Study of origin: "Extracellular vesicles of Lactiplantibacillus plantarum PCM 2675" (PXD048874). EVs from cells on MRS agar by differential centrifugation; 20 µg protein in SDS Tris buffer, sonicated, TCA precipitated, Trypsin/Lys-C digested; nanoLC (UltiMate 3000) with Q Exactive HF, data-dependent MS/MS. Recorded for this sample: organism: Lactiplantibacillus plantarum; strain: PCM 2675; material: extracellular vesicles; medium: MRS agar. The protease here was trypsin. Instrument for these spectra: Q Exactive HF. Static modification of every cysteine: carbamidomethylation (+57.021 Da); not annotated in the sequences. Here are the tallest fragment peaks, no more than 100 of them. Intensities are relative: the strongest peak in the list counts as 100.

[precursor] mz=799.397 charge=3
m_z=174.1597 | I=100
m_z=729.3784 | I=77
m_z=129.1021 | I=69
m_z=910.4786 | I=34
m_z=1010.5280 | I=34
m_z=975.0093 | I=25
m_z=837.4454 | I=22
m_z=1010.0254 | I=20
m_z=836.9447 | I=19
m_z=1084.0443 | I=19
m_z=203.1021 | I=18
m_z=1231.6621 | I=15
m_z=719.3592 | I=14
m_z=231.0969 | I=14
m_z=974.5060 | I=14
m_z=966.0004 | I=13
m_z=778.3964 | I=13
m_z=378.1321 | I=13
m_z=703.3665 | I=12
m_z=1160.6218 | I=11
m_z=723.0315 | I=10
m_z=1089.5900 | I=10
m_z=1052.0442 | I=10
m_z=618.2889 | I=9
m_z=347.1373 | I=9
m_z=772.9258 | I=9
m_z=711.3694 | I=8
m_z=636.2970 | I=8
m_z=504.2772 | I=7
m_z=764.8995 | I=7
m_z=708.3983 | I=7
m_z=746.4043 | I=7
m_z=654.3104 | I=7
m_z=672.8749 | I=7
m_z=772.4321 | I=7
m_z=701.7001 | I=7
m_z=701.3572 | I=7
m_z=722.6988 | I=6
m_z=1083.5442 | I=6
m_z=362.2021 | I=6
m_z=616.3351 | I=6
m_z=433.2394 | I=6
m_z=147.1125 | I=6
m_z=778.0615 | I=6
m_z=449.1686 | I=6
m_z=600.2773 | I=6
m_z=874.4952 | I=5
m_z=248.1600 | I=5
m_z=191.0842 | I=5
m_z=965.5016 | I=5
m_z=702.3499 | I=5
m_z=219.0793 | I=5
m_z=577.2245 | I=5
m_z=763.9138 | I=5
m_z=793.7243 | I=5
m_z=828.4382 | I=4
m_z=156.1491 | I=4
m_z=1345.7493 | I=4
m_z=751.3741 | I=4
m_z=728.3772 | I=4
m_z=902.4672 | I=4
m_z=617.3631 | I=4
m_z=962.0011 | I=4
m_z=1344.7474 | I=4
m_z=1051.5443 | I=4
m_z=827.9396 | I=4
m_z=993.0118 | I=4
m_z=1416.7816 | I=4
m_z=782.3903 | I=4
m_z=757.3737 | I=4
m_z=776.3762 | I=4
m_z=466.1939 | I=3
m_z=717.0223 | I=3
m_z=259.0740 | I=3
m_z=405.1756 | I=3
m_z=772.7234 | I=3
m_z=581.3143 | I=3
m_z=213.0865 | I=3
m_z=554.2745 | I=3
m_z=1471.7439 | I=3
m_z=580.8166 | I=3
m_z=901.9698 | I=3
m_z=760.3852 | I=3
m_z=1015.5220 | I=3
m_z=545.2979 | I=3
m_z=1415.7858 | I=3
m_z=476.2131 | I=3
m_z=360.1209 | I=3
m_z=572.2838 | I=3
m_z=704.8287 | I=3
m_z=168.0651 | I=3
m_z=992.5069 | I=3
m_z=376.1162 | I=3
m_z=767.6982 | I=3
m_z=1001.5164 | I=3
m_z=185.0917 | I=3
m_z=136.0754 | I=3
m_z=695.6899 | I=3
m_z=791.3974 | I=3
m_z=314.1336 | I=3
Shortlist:
  TEM[Oxidation]AQFEQALAASQKEIAANTK (99%)
Modified residues: oxidation on M3 | Intensity explained: 66% | Bonds covered: 18 of 21 | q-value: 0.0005
Assigned peaks: 129.1021 is y1-H2O; 147.1125 is y1; 191.0842 is internal-M[Oxidation]A-CO; 203.1021 is a2; 213.0865 is b2-H2O; 219.0793 is internal-M[Oxidation]A; 231.0969 is b2; 248.1600 is y2; 314.1336 is b3-CH4SO; 347.1373 is internal-M[Oxidation]AQ; 360.1209 is b3-H2O; 362.2021 is y3; 378.1321 is b3; 405.1756 is internal-QFE; 433.2394 is y4; 449.1686 is b4; 476.2131 is internal-AQFE; 504.2772 is y5; 545.2979 is y10²⁺; 577.2245 is b5; 580.8166 is y11²⁺; 581.3143 is y11²⁺ isotope; 616.3351 is y12²⁺; 617.3631 is y6; 672.8749 is y13²⁺; 708.3983 is y14²⁺; 722.6988 is y20³⁺; 723.0315 is y20³⁺ isotope; 729.3784 is y7-NH3; 746.4043 is y7; 763.9138 is y15-NH3²⁺; 778.0615 is p-CH4SO³⁺; 778.3964 is p-CH4SO³⁺ isotope; 793.7243 is p-NH3³⁺; 827.9396 is y16-H2O²⁺; 828.4382 is y16-NH3²⁺; 836.9447 is y16²⁺; 837.4454 is y16²⁺ isotope; 874.4952 is y8; 901.9698 is y17-NH3²⁺; 902.4672 is y17-NH3²⁺ isotope; 910.4786 is y17²⁺; 965.5016 is y18-H2O²⁺; 966.0004 is y18-NH3²⁺; 974.5060 is y18²⁺; 975.0093 is y18²⁺ isotope; 1001.5164 is y19-NH3²⁺; 1010.0254 is y19²⁺; 1010.5280 is y19²⁺ isotope; 1051.5443 is y20-CH4SO²⁺; 1083.5442 is y20²⁺; 1089.5900 is y10; 1160.6218 is y11; 1231.6621 is y12; 1344.7474 is y13; 1345.7493 is y13 isotope; 1415.7858 is y14; 1416.7816 is y14 isotope